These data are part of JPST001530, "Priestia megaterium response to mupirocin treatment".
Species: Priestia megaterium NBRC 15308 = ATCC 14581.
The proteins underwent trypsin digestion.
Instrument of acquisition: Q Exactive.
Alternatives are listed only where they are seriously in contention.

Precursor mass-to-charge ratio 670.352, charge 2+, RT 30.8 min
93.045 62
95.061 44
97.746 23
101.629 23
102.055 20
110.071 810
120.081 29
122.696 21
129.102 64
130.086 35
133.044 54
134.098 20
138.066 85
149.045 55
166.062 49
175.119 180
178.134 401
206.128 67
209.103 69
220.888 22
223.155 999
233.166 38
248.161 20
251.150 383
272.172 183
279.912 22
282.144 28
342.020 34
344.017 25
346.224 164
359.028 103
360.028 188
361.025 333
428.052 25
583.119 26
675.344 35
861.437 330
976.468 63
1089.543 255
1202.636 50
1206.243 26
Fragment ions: y1 +R = 175.12, y6 = 675.34, y8 +SV = 861.44, y9 +D = 976.47, y10 +I = 1089.54, y11 +I = 1202.64, b2 +HI = 251.15, b3-H2O = 346.22, a2 = 223.16, imm(E) = 102.06, imm(H) = 110.07
Plausible peptides: {"HIIDSVNGSLER": "high, 99%"}
PTMs: none | Chemical formula: C56H94N18O20 | Theoretical neutral mass: 1338.6892 Da | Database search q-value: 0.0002 | Residues the ladder does not order: S5-V6, N7-E11